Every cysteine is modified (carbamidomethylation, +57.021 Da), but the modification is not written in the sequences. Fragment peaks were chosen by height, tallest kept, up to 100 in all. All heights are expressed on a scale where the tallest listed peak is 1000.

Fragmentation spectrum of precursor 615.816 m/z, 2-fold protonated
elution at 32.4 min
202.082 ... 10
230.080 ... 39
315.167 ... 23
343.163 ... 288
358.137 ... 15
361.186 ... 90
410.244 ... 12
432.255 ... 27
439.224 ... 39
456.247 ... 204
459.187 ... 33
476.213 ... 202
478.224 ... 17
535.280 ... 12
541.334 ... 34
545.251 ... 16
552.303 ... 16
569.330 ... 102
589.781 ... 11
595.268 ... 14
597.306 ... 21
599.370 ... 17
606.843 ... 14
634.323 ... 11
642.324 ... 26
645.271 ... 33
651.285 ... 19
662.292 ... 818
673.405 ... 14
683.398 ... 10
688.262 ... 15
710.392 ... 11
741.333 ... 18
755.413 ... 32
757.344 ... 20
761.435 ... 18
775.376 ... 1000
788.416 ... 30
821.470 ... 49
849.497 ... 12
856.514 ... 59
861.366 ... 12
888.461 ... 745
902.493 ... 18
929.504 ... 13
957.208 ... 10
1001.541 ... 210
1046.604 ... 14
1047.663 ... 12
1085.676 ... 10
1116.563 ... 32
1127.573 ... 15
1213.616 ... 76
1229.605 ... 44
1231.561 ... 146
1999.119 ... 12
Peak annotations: 361.186 [y3 +GER] | 476.213 [y4 +N(+0.98)] | 662.292 [y5 +W] | 775.376 [y6 +L] | 888.461 [y7 +L] | 1001.541 [y8 +L] | 1116.563 [y9 +D] | 230.080 [b2 +ND] | 343.163 [b3 +L] | 456.247 [b4 +L] | 569.330 [b5 +L] | 755.413 [b6 +W] | 459.187 [y4-NH3] | 645.271 [y5-NH3] | 439.224 [b4-NH3] | 552.303 [b5-NH3] | 202.082 [a2] | 315.167 [a3] | 541.334 [a5]
Top candidate: NDLLLWN(+0.98)GER
Match confidence: firm
Could also be: -
Modified residues: deamidation on N7
Chemical formula: C54H83N15O18
Theoretical neutral mass: 1229.6041 Da

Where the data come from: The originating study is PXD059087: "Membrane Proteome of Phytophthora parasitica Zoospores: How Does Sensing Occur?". This one is from Phytophthora nicotianae. Peptides were produced with trypsin as the protease. The experiment used timsTOF Pro as its mass spectrometer.